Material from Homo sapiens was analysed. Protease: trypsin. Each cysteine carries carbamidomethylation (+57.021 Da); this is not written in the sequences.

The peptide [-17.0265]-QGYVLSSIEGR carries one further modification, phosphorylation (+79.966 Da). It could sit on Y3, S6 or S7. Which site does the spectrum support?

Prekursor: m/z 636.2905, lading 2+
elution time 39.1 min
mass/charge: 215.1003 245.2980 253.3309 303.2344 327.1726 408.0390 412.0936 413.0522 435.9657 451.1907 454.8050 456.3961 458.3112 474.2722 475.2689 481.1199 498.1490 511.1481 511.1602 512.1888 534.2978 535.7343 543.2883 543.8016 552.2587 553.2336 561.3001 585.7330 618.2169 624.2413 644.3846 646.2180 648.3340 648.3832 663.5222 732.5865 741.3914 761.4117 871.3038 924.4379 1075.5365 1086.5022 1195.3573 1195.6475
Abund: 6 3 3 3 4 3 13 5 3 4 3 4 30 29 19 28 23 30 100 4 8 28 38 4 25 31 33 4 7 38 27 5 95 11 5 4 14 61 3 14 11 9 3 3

Compatible with b4 at 511.1602, y6 at 648.3340 and y7 at 761.4117: Y3. Not compatible: S6. Ion evidence (b4 at 511.1602, y6 at 648.3340 and y7 at 761.4117) fits Y3, not S7. The site of modification is Y3; the peptide is [-17.0265]-QGY[+79.9663]VLSSIEGR.

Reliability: almost certain
Labelled peaks:
* 412.0936 = b3
* 474.2722 = y4
* 511.1602 = b4
* 543.2883 = y5-H2O
* 552.2587 = y9^2
* 561.3001 = y5
* 624.2413 = b5
* 648.3340 = y6
* 761.4117 = y7
* 1086.5022 = y9-NH3